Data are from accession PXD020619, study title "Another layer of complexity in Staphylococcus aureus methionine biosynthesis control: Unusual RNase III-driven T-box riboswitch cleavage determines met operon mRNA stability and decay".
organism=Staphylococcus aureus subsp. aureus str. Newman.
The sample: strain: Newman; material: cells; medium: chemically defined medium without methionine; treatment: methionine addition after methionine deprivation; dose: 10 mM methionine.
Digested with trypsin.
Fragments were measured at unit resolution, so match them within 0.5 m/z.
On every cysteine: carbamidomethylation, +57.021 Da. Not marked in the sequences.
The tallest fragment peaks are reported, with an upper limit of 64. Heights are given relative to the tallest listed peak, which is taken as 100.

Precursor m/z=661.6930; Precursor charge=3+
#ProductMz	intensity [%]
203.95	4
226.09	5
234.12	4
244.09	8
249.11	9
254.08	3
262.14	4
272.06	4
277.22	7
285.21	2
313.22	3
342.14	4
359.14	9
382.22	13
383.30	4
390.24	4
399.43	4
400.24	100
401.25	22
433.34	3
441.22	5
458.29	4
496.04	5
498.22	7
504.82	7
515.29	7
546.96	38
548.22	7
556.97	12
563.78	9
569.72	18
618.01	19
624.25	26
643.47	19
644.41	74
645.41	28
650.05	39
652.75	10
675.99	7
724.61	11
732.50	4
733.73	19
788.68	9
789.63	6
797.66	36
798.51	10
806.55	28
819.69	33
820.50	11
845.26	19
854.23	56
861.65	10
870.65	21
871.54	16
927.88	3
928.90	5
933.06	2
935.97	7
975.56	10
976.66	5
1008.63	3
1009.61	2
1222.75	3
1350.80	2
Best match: IYIKDENVHTNANVKPK
Assignment confidence: 99%
Theoretical neutral mass: 1982.0585 Da
Intensity explained: 38%
Bond coverage: 9 of 16
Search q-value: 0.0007
Protein: Pyruvate carboxylase (pycA, A0A0H3JRU9)
Protein positions: 1055-1071
Measured neutral mass: 1982.057 Da
Stretches of unproven order: E6-V8, T10-V14, P16-K17
Ions assigned: y2 244.09, y9 1008.63, y9^2+ 504.82, y12 1350.80, y12^2+ 675.99, y13^2+ 733.73, y14^2+ 797.66, y15^2+ 854.23, y15^3+ 569.72, y16^3+ 624.25, b2 277.22, b3 390.24, b8 975.56, b9^2+ 556.97, b14^2+ 806.55, b15^2+ 870.65, y2-H2O 226.09, y13-H2O^2+ 724.61, y14-H2O^2+ 788.68, b15-H2O^2+ 861.65, a2 249.11, y15-H2O^2+ or y15-NH3^2+ 845.26, b8 isotope 976.66, y9 isotope 1009.61